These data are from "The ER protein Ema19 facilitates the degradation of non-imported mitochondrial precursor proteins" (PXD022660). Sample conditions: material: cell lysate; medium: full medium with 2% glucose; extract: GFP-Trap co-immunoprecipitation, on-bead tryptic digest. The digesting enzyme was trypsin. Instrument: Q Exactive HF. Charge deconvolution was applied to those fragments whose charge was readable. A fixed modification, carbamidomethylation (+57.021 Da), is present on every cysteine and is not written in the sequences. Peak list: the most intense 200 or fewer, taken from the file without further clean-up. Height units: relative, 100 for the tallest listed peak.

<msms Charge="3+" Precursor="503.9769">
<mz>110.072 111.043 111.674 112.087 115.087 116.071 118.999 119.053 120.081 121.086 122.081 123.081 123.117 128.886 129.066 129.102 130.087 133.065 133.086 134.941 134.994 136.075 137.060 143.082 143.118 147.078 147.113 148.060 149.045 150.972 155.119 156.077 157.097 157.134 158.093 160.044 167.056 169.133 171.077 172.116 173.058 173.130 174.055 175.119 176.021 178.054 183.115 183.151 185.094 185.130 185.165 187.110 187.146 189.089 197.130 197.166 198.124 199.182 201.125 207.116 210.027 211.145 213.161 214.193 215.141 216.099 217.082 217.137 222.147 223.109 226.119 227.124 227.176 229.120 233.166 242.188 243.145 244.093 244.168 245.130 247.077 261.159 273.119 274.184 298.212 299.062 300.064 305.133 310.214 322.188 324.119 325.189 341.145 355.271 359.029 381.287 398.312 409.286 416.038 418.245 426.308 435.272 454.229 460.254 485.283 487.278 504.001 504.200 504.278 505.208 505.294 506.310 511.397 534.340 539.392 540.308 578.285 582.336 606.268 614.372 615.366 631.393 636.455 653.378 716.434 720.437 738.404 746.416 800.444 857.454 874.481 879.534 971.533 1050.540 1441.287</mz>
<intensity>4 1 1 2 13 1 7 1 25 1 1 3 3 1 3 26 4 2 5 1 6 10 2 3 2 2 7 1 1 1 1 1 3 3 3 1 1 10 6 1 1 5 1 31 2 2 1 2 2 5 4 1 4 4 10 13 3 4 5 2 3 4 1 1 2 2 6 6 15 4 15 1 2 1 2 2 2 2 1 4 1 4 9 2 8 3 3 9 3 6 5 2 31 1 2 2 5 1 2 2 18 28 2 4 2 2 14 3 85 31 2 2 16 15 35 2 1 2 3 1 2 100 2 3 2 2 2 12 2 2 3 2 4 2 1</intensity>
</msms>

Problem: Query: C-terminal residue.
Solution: Residue: arginine (R).

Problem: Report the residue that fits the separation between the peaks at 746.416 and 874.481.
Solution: With a residue mass of 128.059, glutamine (Q) matches the gap of 128.065.

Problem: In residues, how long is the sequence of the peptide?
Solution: The peptide has 13 residues.

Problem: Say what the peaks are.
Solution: 631.39 y5, 539.39 b5, 341.15 int. PQD, 175.12 y1, 435.27 y3, 120.08 imm(F), 426.31 b4, 511.40 a5, 534.34 y4, 226.12 int. PQ, 746.42 y6, 169.13 int. PV-CO, 197.13 int. PV, 298.21 int. LAI, 322.19 y2, 185.13 int. LA, 398.31 a4, 971.53 y8, 199.18 int. II-CO, 261.16 int. LF, 211.15 int. IP, 185.17 int. VL-CO, 158.09 y1-NH3, 157.13 int. LA-CO, 874.48 y7, 198.12 int. PQ-CO, 310.21 b6-NH3++, 242.19 b2, 227.18 int. II, 233.17 int. LF-CO, 857.45 y7-NH3, 418.25 y3-NH3, 244.09 int. QD, 112.09 imm(R-NH3), 183.15 int. IP-CO, 216.10 int. QD-CO, 879.53 b8, 454.23 int. IPQD, 213.16 int. VL, 614.37 y5-NH3, 214.19 a2, 227.12 int. PQ isotope, 409.29 b4-NH3, 121.09 imm(F) isotope

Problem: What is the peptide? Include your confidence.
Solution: {"KLAIIPQDPVLFR": "99%"}

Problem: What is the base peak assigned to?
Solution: At m/z 631.393: y5, corresponding to the last 5 residues (PVLFR), charge 1+.

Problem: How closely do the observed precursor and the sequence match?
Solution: The error is +0.7 ppm relative to the theoretical m/z of 503.9766.

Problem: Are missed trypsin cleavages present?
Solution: Cleavage was missed after K1, for a total of 1.